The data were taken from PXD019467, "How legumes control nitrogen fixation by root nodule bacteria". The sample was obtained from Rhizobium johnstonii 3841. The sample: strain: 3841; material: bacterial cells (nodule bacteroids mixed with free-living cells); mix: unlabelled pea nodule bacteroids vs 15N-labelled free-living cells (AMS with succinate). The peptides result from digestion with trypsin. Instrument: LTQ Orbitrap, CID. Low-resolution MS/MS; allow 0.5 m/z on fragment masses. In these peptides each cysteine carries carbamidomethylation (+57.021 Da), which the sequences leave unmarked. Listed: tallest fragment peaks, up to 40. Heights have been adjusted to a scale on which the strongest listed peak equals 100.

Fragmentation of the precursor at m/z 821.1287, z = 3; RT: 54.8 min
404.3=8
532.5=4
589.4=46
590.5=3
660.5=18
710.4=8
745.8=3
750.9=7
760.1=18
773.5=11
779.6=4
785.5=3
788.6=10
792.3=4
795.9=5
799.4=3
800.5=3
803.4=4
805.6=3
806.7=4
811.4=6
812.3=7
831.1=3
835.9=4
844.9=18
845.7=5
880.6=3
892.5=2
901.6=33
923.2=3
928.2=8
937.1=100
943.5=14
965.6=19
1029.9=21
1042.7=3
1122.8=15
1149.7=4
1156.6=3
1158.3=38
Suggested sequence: VGPQTVLLFHAAAGGVGLIAGQWAK (90%)
PTMs: none
Theoretical neutral mass: 2460.3641 Da
Explained intensity: 84%
Backbone bonds with an ion: 11 of 24
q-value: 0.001
Protein: Quinone oxidoreductase (qor1, Q1MGQ8)
Protein's organism: Rhizobium johnstonii
Neutral mass: 2460.364 Da
Fragment annotation: y3 at 404.3 | y5 at 589.4 | y5 13C at 590.5 | y6 at 660.5 | b15^2 at 710.4 | b16^2 at 760.1 | y7 at 773.5 | b17-18^2 at 779.6 | b17^2 at 788.6 | b18^2 at 844.9 | b19^2 at 901.6 | b20-18^2 at 928.2 | b20^2 at 937.1 | y9 at 943.5 | b21^2 at 965.6 | b22^2 at 1029.9 | y10 at 1042.7 | b23^2 at 1122.8 | y12 at 1156.6 | b24^2 at 1158.3